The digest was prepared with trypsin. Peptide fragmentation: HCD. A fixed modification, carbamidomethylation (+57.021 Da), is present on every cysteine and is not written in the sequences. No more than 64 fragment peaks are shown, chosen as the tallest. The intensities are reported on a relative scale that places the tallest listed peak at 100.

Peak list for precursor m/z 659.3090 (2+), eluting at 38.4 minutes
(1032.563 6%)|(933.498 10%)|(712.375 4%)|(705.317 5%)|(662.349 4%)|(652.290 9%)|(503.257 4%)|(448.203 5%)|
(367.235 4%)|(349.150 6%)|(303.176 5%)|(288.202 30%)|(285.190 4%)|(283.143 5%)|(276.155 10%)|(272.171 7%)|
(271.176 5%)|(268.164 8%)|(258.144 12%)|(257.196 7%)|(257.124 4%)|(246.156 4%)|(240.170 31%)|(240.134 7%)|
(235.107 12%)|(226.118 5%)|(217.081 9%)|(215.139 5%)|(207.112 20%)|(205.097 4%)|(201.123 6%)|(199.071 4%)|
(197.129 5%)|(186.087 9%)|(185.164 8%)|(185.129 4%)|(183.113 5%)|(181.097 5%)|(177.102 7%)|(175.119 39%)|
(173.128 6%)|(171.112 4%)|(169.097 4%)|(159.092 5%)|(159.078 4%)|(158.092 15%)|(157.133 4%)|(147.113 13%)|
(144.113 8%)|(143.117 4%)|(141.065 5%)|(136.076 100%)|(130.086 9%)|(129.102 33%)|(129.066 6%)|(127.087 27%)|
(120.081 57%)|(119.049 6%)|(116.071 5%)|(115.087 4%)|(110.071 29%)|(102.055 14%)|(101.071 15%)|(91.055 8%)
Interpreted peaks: {"147.113": "y1", "276.155": "y2", "448.203": "y4", "652.290": "y6", "235.107": "b2", "349.150": "b3", "129.102": "y1-H2O", "130.086": "y1-NH3", "258.144": "y2-H2O", "207.112": "a2", "257.124": "int. ANA", "102.055": "imm. E", "120.081": "imm. F", "136.076": "imm. Y"}
Interpretation: YANAFVGFGDEK
ID confidence: almost certain
Alternative assignments: none
Formula: C61H84N14O19
Explained intensity: 42%
Backbone bonds with an ion: 6 of 11
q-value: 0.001
Neutral mass: 1316.603 Da